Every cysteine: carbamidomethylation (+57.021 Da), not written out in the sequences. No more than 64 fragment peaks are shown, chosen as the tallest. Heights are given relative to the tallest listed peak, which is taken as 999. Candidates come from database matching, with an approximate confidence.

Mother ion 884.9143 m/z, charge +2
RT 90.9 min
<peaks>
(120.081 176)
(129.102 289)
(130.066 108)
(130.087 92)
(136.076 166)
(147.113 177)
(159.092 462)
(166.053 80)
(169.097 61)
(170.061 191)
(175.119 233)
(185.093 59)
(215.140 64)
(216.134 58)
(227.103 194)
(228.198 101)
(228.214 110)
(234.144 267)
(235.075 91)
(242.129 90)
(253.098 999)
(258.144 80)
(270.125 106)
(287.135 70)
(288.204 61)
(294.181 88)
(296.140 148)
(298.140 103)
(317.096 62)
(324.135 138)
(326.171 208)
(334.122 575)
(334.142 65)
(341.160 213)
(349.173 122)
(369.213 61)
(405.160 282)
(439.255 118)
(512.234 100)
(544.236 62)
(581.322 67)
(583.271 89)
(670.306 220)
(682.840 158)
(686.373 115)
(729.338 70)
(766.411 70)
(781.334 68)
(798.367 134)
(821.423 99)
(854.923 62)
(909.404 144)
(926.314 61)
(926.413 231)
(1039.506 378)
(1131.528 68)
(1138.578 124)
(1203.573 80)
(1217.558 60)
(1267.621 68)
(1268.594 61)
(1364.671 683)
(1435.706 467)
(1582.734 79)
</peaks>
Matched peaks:
147.113: y1 +K
234.144: y2 +S
349.173: y3 +D
512.234: y4 +Y
583.271: y5 +A
670.306: y6 +S
798.367: y7 +Q
926.413: y8 +Q
1039.506: y9 +I
1138.578: y10 +V
1267.621: y11 +E
1364.671: y12 +P
682.840: y12++
1435.706: y13 +A
1582.734: y14 +M[Oxidation]
334.122: b2 +WM[Oxidation]
405.160: b3 +A
129.102: y1-H2O
130.087: y1-NH3
216.134: y2-H2O
781.334: y7-NH3
909.404: y8-NH3
270.125: b2-CH4SO
341.160: b3-CH4SO
169.097: internal AP
227.103: internal PE
287.135: internal QSA
298.140: internal APE
326.171: internal PEV
439.255: internal PEVI
136.076: Imm-Y
159.092: Imm-W
Putative peptide: WM[Oxidation]APEVIQQSAYDSK
Conf.: firm, 98%
Modifications: oxidation on M2 | Molecular formula: C78H117N19O26S | Calculated mass: 1767.8138 Da | Precursor mass error: +0.1 ppm | Share of listed intensity explained: 63% | Bond coverage: 14 of 14 | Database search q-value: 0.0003 | Neutral mass: 1767.814 Da | Specificity: one end was not made by the enzyme | Order not shown by the fragments: none

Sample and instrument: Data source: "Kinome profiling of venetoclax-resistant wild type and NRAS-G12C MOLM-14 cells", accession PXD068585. The sample was sourced from Homo sapiens. Recorded for this sample: strain: MOLM-14; material: cells; genotype: NRAS G12C; extract: multiplexed kinase inhibitor bead enrichment. The proteins were cleaved with trypsin. The fragmentation method was HCD, and the measurements were made on Q Exactive HF.